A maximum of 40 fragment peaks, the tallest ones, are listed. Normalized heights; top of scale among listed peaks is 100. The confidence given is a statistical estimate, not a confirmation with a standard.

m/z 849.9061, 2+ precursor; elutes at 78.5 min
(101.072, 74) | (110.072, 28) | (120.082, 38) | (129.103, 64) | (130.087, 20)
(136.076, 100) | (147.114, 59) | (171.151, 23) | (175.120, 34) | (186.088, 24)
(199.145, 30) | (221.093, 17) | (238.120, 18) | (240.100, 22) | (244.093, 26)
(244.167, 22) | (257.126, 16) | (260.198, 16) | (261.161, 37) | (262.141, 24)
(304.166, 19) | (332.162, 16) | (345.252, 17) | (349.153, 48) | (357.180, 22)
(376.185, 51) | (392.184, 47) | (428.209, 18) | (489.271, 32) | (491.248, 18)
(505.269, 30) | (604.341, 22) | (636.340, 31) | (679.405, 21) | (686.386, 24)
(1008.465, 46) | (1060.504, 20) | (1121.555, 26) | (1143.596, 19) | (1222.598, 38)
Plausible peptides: {"YGQQTLNEEFLNDK": 0.99}
Molecular formula: C74H111N19O27
Theoretical neutral mass: 1697.7897 Da
Error: +4.7 ppm
Intensity explained: 63%
Bonds covered: 10 of 13
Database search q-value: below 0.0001
Organism: Candida albicans
Precursor neutral mass: 1697.798 Da
Fragment matches: 101.072 = Q immonium; 120.082 = F immonium; 129.103 = y1-H2O; 130.087 = y1-NH3; 136.076 = Y immonium; 147.114 = y1; 186.088 = int(GQ); 221.093 = b2; 244.093 = int(NE); 257.126 = int(QQ); 261.161 = int(FL); 262.141 = y2; 349.153 = b3; 357.180 = int(LNE); 376.185 = y3; 489.271 = y4; 636.340 = y5; 1008.465 = y8; 1121.555 = y9; 1222.598 = y10

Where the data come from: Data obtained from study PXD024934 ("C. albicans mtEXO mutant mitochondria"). Sample origin: Candida albicans. Sample details: material: isolated mitochondria; extract: FASP trypsin digest. Enzyme: trypsin. Acquisition details: instrument LTQ Orbitrap Elite, fragmentation HCD.